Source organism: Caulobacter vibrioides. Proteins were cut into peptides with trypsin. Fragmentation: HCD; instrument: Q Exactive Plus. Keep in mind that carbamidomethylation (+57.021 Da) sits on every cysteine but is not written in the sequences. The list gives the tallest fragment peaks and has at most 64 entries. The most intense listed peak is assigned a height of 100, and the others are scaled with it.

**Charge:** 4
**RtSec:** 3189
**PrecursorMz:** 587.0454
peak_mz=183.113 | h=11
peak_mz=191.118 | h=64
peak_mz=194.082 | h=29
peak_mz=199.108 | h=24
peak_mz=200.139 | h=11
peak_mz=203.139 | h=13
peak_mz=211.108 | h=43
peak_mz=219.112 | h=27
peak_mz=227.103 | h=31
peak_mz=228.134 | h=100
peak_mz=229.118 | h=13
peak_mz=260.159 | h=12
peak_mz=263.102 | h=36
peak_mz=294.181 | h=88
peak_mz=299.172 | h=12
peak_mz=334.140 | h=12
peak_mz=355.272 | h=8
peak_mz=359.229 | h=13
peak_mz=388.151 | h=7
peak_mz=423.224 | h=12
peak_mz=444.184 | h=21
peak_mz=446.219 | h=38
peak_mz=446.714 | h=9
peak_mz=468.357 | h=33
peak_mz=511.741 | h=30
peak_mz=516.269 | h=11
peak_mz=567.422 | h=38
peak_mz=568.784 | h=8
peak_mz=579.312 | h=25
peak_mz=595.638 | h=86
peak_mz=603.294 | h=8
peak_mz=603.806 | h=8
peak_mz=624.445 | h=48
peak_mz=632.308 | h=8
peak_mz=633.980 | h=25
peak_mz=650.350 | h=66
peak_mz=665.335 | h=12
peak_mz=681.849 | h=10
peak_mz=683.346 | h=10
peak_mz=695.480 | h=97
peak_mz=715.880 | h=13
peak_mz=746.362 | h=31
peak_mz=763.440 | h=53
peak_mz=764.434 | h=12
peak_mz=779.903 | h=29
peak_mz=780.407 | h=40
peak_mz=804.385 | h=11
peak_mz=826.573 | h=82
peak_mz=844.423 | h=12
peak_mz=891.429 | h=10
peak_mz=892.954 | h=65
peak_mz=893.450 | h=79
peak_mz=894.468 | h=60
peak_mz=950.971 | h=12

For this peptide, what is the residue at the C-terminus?
That is lysine (K).

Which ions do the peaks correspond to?
b2+ = 228.134, y2+ = 294.181, y17+++ = 595.638, y17++ M+1 = 893.450, y6+ = 650.350, y17++ = 892.954, int AF-CO = 191.118, y8+ = 894.468, y7+ = 763.440, b2-NH3+ = 211.108, y15++ M+1 = 780.407, int FD = 263.102, int PE = 227.103, y15++ = 779.903, int AF = 219.112, y5+ = 579.312, y18+++ = 633.980, int PE-CO = 199.108, int VE = 229.118, y13++ = 715.880, b3+ = 299.172, y16++ = 844.423, y3+ = 423.224, int AFD = 334.140, a2+ = 200.139, y9++ = 516.269

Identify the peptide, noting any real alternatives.
- VQAFDPEGAKEAAHMLAGVEFK: 0.99

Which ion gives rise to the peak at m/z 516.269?
It is y9++ at m/z 516.269: the last 9 residues (HMLAGVEFK), charge 2+.

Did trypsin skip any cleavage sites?
1, C-terminal to K10.

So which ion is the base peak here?
The ion b2+ gives the peak at m/z 228.134; it corresponds to the first 2 residues (VQ), charge 1+.

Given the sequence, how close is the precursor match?
Calculated m/z 587.0453 implies an error of +0.1 ppm.